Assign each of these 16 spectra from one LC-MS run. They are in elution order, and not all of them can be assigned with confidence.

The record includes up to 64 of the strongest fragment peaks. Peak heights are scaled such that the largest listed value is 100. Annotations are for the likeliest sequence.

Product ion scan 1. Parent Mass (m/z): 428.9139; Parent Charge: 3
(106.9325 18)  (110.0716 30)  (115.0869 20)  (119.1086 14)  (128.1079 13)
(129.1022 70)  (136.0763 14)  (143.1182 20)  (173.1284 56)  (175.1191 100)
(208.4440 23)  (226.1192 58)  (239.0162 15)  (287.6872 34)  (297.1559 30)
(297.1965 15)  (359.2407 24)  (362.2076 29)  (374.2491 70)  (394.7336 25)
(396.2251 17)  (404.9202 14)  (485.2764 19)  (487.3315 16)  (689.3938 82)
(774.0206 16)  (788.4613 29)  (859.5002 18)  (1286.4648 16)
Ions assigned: 173.1284 is a2, 175.1191 is y1, 226.1192 is internal PQ, 287.6872 is y5(2+), 297.1559 is internal PQA, 362.2076 is y10(3+), 374.2491 is y3, 394.7336 is y7(2+), 396.2251 is internal PQAV, 485.2764 is y9-H2O(2+), 487.3315 is y4, 689.3938 is y6, 788.4613 is y7, 859.5002 is y8
Candidate sequences: {"LSPQAVN[Deamidated]SIAKR": 0.98}

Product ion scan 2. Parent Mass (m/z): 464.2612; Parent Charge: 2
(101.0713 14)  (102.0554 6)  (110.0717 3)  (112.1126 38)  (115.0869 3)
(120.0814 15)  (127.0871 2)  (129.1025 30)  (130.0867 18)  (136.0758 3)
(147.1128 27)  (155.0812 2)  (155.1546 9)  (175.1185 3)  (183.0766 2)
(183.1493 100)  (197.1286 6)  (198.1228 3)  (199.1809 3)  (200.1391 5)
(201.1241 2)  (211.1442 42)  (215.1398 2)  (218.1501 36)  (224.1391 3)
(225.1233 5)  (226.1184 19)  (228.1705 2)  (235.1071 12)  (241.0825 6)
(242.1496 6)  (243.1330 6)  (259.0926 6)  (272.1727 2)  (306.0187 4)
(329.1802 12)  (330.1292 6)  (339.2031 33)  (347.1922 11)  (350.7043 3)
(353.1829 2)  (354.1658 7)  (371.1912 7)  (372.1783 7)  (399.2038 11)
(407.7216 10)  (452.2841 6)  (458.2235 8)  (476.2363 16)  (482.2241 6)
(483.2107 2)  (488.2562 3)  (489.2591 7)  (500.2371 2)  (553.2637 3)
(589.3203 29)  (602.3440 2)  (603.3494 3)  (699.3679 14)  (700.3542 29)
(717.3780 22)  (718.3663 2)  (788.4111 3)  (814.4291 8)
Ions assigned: 101.0713 is Q immonium, 102.0554 is E immonium, 112.1126 is a1, 129.1025 is y1-H2O, 130.0867 is y1-NH3, 147.1128 is y1, 183.1493 is a2, 200.1391 is y2-H2O, 201.1241 is y2-NH3, 211.1442 is b2, 215.1398 is internal LE-CO, 218.1501 is y2, 225.1233 is internal LE-H2O, 241.0825 is internal EE-H2O, 242.1496 is internal QL, 243.1330 is internal LE, 259.0926 is internal EE, 329.1802 is y3-H2O, 330.1292 is internal EEA, 339.2031 is b3, 347.1922 is y3, 353.1829 is internal QLE-H2O, 354.1658 is internal LEE-H2O, 371.1912 is internal QLE, 372.1783 is internal LEE, 452.2841 is b4, 458.2235 is y4-H2O, 476.2363 is y4, 500.2371 is internal QLEE, 589.3203 is y5, 699.3679 is y6-H2O, 700.3542 is y6-NH3, 717.3780 is y6, 788.4111 is y7
Candidate sequences: {"[Delta:H(2)C(2)]-LAQLEEAK": 0.85, "something unlisted": 0.15}

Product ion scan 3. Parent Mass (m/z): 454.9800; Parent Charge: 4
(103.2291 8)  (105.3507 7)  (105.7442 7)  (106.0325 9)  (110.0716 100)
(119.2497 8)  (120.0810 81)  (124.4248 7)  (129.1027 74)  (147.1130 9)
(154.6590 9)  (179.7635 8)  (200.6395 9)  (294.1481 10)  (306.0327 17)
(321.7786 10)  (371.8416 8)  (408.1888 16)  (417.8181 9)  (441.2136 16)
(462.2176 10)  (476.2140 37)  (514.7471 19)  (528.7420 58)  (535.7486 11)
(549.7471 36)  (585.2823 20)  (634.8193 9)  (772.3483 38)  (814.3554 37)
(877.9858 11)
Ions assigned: 110.0716 is H immonium, 120.0810 is F immonium, 129.1027 is y1-H2O, 147.1130 is y1, 294.1481 is y2, 408.1888 is y3, 476.2140 is b6(2+), 549.7471 is b7(2+), 814.3554 is b5
Candidate sequences: {"[Acetyl]-YREWHHFLVVNM[Oxidation]K": 0.85, "something unlisted": 0.15}

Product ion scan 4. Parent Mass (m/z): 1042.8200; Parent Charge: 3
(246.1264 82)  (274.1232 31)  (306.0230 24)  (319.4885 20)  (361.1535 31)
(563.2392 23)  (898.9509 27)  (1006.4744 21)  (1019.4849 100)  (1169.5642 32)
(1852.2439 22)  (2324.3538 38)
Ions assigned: 246.1264 is a2, 274.1232 is b2, 361.1535 is b3, 563.2392 is y5, 898.9509 is y16(2+), 1019.4849 is y19(2+), 1169.5642 is y23(2+)
Candidate sequences: {"C[Carbamidomethyl]LSPGSWASAAPSGPQLTSEQLTHVDSEGR via the M+1 peak": 0.60, "something unlisted": 0.40}

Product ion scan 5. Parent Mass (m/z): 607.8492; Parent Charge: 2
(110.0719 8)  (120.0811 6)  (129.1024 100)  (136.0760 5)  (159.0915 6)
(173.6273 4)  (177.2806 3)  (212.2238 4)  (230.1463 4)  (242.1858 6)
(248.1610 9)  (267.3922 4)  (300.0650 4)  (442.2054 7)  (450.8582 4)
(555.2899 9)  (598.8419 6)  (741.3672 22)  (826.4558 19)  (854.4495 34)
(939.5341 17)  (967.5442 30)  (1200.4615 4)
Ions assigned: 159.0915 is W immonium, 242.1858 is internal LK, 248.1610 is y2, 442.2054 is b3, 555.2899 is b4, 598.8419 is precursor-H2O(2+), 741.3672 is b5, 826.4558 is a6, 854.4495 is b6, 967.5442 is b7
Candidate sequences: {"[Acetyl]-RNEIWLLKT": 0.80, "something unlisted": 0.20}

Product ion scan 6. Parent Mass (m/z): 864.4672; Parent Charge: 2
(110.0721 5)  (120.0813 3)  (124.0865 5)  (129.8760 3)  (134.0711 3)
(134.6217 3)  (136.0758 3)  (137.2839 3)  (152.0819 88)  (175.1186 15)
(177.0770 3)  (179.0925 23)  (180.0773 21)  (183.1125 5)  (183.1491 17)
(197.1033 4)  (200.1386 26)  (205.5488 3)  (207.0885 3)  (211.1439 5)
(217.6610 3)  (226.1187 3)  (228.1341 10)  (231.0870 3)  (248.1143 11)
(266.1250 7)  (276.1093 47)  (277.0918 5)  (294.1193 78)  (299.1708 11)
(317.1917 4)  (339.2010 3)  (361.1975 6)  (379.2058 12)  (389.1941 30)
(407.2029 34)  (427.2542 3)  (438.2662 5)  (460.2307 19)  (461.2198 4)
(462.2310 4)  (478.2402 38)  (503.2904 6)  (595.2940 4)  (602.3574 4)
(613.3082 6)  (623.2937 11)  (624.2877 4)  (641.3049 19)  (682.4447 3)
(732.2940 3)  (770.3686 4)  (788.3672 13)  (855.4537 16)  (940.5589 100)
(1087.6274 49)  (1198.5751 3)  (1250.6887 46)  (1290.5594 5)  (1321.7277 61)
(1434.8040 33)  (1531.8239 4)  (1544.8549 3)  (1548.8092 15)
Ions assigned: 110.0721 is H immonium, 120.0813 is F immonium, 136.0758 is Y immonium, 152.0819 is a1, 175.1186 is y1, 180.0773 is b1, 200.1386 is internal NI-CO, 226.1187 is internal PQ, 228.1341 is internal NI, 266.1250 is a2, 276.1093 is b2-H2O, 277.0918 is b2-NH3, 294.1193 is b2, 299.1708 is internal NIA, 317.1917 is y3, 339.2010 is internal PQI, 379.2058 is a3, 389.1941 is b3-H2O, 407.2029 is b3, 460.2307 is b4-H2O, 461.2198 is b4-NH3, 462.2310 is internal NIAY, 478.2402 is b4, 503.2904 is y5, 602.3574 is y6, 613.3082 is a5, 623.2937 is b5-H2O, 624.2877 is b5-NH3, 641.3049 is b5, 770.3686 is b6-H2O, 788.3672 is b6, 855.4537 is precursor-H2O(2+), 940.5589 is y9, 1087.6274 is y10, 1250.6887 is y11, 1321.7277 is y12, 1434.8040 is y13, 1531.8239 is y14-NH3
Candidate sequences: {"[Acetyl]-HNIAYFPQIVSVAAR": 0.90}

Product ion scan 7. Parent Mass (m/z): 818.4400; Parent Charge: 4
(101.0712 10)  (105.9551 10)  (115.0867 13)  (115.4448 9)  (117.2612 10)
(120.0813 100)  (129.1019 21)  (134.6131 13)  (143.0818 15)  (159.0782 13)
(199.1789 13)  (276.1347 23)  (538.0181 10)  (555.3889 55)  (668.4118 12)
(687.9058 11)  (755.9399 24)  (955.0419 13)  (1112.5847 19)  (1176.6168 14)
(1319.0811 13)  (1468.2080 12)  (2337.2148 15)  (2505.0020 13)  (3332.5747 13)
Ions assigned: 101.0712 is Q immonium, 115.0867 is a2, 120.0813 is F immonium, 129.1019 is y1-H2O, 143.0818 is b2, 276.1347 is internal FQ, 555.3889 is y5, 755.9399 is y13(2+), 955.0419 is y17(2+), 1112.5847 is y20(2+), 1176.6168 is y21(2+)
Candidate sequences: {"AAFQSLLDAQADEAVLDHPDLKHIDPVVLK via the M+2 peak": 0.60, "something unlisted": 0.40}

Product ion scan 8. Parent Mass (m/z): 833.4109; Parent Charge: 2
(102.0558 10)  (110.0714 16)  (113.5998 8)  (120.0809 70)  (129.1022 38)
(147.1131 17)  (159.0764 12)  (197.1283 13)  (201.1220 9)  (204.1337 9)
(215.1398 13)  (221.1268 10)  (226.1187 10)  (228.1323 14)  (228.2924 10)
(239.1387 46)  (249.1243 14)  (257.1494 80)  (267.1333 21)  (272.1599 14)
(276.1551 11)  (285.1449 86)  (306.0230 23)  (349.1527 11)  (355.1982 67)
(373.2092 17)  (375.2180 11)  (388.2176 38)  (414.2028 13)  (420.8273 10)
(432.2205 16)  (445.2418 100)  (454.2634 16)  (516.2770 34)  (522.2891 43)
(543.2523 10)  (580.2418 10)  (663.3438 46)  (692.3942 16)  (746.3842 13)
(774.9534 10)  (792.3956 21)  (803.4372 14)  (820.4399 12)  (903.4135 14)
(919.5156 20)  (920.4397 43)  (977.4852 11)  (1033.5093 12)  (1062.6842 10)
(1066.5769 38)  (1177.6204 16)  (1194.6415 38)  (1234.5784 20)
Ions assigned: 102.0558 is E immonium, 120.0809 is F immonium, 129.1022 is y1-H2O, 147.1131 is y1, 204.1337 is y2, 226.1187 is internal AGP, 228.1323 is internal NL, 257.1494 is a2, 267.1333 is b2-H2O, 285.1449 is b2, 349.1527 is internal FSN, 388.2176 is y4, 414.2028 is b3-H2O, 432.2205 is b3, 445.2418 is y5, 516.2770 is y6, 663.3438 is y7, 746.3842 is b6, 792.3956 is y8, 903.4135 is y9-NH3, 920.4397 is y9
Candidate sequences: {"[Acetyl]-ELFSNLQEFAGPSGK": 0.70, "something unlisted": 0.30}

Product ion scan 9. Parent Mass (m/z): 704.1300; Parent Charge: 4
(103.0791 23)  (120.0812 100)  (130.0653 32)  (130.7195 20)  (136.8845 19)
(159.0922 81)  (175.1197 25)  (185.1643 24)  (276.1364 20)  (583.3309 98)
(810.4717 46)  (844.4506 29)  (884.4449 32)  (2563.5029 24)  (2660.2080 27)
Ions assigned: 120.0812 is F immonium, 159.0922 is W immonium, 175.1197 is y1, 583.3309 is y5, 810.4717 is b7, 844.4506 is b15(2+)
Candidate sequences: {"FSVLLLHGIRFSSETWQNLGTLHR via the M+2 peak": 0.40, "FSVLLLHGIRFSSETWQ[Deamidated]NLGTLHR via the M+1 peak": 0.15, "FSVLLLHGIRFSSETWQN[Deamidated]LGTLHR via the M+1 peak": 0.05, "something unlisted": 0.40}

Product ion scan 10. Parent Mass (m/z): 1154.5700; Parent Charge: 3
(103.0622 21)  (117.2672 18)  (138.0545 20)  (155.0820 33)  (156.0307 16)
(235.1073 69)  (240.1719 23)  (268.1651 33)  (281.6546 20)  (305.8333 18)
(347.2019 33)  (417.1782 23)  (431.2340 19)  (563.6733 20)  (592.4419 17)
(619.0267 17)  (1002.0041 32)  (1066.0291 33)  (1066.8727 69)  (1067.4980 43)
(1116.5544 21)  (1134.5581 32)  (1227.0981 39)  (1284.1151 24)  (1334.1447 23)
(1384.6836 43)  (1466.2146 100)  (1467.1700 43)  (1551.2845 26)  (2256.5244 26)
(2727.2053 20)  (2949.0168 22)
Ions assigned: 155.0820 is internal PG, 235.1073 is a2, 268.1651 is internal PGI, 347.2019 is y3, 417.1782 is b4, 1002.0041 is y17(2+), 1066.0291 is y18(2+), 1066.8727 is y28(3+), 1134.5581 is y19(2+), 1227.0981 is y21(2+), 1334.1447 is y23(2+), 1384.6836 is y24(2+), 1466.2146 is y25(2+), 1551.2845 is y27(2+)
Candidate sequences: {"DFPGIYTTINAHQWSETVQPIMEALRDATR via the M+1 peak": 0.90}

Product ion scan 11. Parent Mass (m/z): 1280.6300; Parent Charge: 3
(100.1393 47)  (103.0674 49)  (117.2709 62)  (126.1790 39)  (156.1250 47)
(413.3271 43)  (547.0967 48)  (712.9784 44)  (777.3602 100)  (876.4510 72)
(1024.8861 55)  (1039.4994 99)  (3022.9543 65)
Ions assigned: 777.3602 is y7, 876.4510 is y8, 1039.4994 is y9
Candidate sequences: {"TSILEQLLYGNHVVGSEMIETQEDIYVGSIETDR via the M+1 peak": 0.50, "TSILEQLLYGN[Deamidated]HVVGSEMIETQEDIYVGSIETDR": 0.05, "something unlisted": 0.45}

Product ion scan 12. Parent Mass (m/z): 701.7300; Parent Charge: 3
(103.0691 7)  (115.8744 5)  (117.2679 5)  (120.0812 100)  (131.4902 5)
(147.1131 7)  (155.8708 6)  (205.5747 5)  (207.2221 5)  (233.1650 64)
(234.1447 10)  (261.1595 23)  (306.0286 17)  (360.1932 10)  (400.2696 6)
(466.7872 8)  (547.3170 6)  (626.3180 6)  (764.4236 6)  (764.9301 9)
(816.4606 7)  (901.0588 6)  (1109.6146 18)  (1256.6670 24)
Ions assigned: 120.0812 is F immonium, 147.1131 is y1, 233.1650 is a2, 234.1447 is y2, 261.1595 is b2, 547.3170 is y5, 764.4236 is y14(2+), 764.9301 is y14(2+) isotope, 1109.6146 is y10, 1256.6670 is y11
Candidate sequences: {"FLNSLGTIFSFISKDVVSK via the M+1 peak": 0.85, "something unlisted": 0.15}

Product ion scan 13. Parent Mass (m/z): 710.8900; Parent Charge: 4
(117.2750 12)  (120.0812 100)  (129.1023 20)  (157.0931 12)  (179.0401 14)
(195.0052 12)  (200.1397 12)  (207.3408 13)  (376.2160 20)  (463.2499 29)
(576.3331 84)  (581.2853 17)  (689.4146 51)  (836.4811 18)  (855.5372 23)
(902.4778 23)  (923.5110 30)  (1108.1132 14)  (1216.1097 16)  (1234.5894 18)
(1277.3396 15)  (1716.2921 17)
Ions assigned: 120.0812 is F immonium, 129.1023 is y1-H2O, 200.1397 is y2-H2O, 376.2160 is y4, 463.2499 is y5, 576.3331 is y6, 689.4146 is y7, 836.4811 is y8, 902.4778 is b18(2+), 923.5110 is y9, 1234.5894 is b12
Candidate sequences: {"LTADAKFESGDVKATVAVLSFILSSAAK via the M+1 peak": 0.90}

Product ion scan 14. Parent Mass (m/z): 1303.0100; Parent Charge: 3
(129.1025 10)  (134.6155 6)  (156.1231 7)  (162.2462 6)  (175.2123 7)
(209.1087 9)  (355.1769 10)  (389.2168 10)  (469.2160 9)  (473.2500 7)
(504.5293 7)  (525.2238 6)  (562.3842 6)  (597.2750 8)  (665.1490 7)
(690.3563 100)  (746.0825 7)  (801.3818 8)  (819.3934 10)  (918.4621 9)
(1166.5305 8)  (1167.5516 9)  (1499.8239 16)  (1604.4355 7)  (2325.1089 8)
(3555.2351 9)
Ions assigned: 129.1025 is a2, 355.1769 is internal APW, 389.2168 is y4, 469.2160 is internal PWAN, 597.2750 is internal PWANQ, 690.3563 is y7, 801.3818 is y8-H2O, 819.3934 is y8, 918.4621 is y9, 1166.5305 is y11, 1499.8239 is b15
Candidate sequences: {"VGLAIKPGTSVEYLAPWANQIDMALVM[Oxidation]TVEPGFGGQK via the M+3 peak": 0.40, "VGLAIKPGTSVEYLAPWANQIDM[Oxidation]ALVMTVEPGFGGQK via the M+3 peak": 0.10, "VGLAIKPGTSVEYLAPWAN[Deamidated]QIDMALVM[Oxidation]TVEPGFGGQK via the M+2 peak": 0.05, "something unlisted": 0.45}

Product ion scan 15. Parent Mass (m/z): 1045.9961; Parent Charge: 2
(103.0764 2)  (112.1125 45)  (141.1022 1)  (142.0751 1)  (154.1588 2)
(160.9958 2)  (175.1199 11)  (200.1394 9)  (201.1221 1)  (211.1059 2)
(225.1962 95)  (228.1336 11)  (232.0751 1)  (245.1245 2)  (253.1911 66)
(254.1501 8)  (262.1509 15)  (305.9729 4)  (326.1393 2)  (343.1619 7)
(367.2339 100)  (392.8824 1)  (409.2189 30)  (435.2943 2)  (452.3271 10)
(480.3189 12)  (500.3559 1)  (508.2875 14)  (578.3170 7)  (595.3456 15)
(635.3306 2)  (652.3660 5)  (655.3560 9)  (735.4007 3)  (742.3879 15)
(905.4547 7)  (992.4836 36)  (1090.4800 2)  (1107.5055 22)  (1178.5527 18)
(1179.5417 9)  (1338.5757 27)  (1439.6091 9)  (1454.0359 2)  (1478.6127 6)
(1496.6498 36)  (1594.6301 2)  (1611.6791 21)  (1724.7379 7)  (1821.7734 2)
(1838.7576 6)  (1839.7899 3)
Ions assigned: 112.1125 is a1, 175.1199 is y1, 200.1394 is internal LN-CO, 225.1962 is a2, 228.1336 is internal LN, 232.0751 is internal C[Carbamidomethyl]A, 245.1245 is y2-NH3, 253.1911 is b2, 262.1509 is y2, 343.1619 is internal NLD, 367.2339 is b3, 409.2189 is y3, 480.3189 is b4, 508.2875 is y4, 578.3170 is b5-NH3, 595.3456 is b5, 652.3660 is b6, 655.3560 is y5, 735.4007 is b7-H2O, 742.3879 is y6, 905.4547 is y7, 992.4836 is y8, 1090.4800 is y9-NH3, 1107.5055 is y9, 1178.5527 is y10, 1338.5757 is y11, 1496.6498 is y13, 1611.6791 is y14, 1821.7734 is y16-NH3
Candidate sequences: {"[Delta:H(2)C(2)]-LLNLDGTC[Carbamidomethyl]ADSYSFVFSR": 0.80, "something unlisted": 0.20}

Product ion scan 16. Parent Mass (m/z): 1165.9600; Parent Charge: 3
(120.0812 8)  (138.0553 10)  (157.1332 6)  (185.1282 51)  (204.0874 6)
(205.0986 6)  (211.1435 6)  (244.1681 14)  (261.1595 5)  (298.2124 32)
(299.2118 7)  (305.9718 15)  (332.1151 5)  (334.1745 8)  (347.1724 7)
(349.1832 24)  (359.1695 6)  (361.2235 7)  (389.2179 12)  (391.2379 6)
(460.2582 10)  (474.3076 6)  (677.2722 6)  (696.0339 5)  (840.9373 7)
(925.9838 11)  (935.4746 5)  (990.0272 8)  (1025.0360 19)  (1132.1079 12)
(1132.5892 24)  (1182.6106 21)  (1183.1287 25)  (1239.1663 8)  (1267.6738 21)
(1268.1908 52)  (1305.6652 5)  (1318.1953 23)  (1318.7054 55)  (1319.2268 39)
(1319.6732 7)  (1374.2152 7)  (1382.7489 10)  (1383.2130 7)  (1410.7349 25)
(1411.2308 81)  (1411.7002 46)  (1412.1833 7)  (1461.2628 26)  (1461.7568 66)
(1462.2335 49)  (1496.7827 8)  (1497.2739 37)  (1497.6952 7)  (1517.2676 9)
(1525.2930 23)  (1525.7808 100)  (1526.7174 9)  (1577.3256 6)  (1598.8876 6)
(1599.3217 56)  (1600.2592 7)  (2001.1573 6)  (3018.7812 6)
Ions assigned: 120.0812 is F immonium, 157.1332 is a2, 185.1282 is b2, 261.1595 is internal IF, 298.2124 is b3, 349.1832 is y3, 389.2179 is internal AIFG, 1025.0360 is y19(2+), 1132.1079 is y21(2+), 1182.6106 is y22(2+), 1239.1663 is y23(2+), 1267.6738 is y24(2+), 1318.1953 is y25(2+), 1318.7054 is y25(2+) isotope, 1374.2152 is y26-NH3(2+), 1411.2308 is y27(2+), 1461.7568 is y28(2+), 1497.2739 is y29(2+), 1517.2676 is y30-NH3(2+), 1525.7808 is y30(2+), 1599.3217 is y31(2+)
Candidate sequences: {"IAIFGATGQ[Deamidated]TGLTTLAQAVQAGYEVTVLVRDSSR via the M+1 peak": 0.85, "IAIFGATGQTGLTTLAQAVQAGYEVTVLVRDSSR via the M+2 peak": 0.05}

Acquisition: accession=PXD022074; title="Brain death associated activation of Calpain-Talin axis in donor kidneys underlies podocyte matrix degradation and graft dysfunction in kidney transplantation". Sample: Homo sapiens. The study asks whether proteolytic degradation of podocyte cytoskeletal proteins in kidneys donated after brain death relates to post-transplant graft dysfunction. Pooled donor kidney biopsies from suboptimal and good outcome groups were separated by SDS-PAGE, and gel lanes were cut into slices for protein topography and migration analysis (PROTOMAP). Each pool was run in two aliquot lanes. Conditions of this sample: run type: fraction series; material: kidney cortex biopsy, pooled; fraction: gel slice 20. Digestion protease: trypsin. The spectra were recorded on Q Exactive HF.